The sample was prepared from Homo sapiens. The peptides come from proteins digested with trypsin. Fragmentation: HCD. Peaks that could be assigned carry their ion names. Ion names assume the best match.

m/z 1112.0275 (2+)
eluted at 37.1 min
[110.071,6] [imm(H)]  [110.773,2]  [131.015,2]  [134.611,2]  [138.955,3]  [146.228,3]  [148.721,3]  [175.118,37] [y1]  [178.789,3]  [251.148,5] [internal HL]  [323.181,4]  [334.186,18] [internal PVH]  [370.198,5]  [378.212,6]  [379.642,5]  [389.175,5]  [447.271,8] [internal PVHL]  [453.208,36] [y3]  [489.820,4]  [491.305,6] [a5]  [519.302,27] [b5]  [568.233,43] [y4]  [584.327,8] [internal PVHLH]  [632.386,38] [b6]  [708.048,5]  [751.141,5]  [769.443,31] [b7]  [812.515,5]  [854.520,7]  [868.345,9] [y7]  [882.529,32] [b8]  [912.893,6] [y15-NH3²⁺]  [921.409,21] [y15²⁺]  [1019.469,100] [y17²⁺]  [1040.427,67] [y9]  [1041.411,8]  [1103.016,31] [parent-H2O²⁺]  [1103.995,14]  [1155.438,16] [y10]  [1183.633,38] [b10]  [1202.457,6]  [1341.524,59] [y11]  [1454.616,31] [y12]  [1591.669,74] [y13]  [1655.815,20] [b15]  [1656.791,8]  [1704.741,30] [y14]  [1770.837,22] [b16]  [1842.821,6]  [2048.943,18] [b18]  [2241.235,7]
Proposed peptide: GKPVHLHIWDTAGQDDYDR
Conf.: 0.99
Mods: none
Chemical formula: C98H143N29O31
Calculated monoisotopic mass: 2222.0505 Da
Precursor mass error: -4.5 ppm
Explained intensity: 87%
From protein: Rho-related GTP-binding protein RhoD (RHOD, O00212)
Protein's organism: Homo sapiens
Neutral mass: 2222.040 Da